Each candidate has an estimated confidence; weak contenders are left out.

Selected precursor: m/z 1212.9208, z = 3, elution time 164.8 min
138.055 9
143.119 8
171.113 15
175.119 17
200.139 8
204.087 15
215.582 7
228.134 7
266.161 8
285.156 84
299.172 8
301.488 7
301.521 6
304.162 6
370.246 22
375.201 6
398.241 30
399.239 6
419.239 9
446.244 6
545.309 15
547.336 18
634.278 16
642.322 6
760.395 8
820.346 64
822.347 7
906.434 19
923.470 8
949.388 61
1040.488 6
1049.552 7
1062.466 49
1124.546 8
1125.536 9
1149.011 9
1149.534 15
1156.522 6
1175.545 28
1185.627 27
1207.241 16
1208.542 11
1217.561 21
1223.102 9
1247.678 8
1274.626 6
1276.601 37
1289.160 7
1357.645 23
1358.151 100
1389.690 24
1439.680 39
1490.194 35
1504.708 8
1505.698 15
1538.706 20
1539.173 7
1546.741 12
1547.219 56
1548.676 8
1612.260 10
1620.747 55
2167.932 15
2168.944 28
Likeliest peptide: VANLFNTYPALHKPDNSSYDLTLLEGESNEER
Reliability: very high, 99%
Chemical formula: C159H242N42O56
Monoisotopic mass: 3635.7380 Da
Precursor error: +0.7 ppm
Explained intensity: 57%
Species: Gallus gallus
Order not shown by the fragments: V1-A2, N6-T7, P9-K13, P14-Y19, G26-E27, S28-E30
What each peak is: 175.119 y1, 304.162 y2, 634.278 y5, 820.346 y7, 949.388 y8, 1062.466 y9, 1175.545 y10, 1276.601 y11, 1389.690 y12, 1504.708 y13, 2167.932 y19, 1357.645 y24(2+), 1546.741 y27(2+), 171.113 b2, 285.156 b3, 398.241 b4, 545.309 b5, 760.395 b7, 923.470 b8, 1124.546 b20(2+), 1208.542 y21-NH3(2+), 642.322 b6-NH3, 906.434 b8-NH3, 1223.102 b22-NH3(2+), 143.119 a2, 370.246 a4, 1207.241 precursor-NH3(3+), 200.139 int(NL-CO), 228.134 int(NL), 266.161 int(HK), 299.172 int(ANL), 375.201 int(NLF), 419.239 int(PALH), 547.336 int(PALHK), 2168.944 y19+i

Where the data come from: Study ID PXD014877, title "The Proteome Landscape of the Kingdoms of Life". Conditions of this sample: organism: Gallus gallus; fraction: high-pH fraction 7. The sample was digested using trypsin. Instrument: Q Exactive (fragmentation by HCD).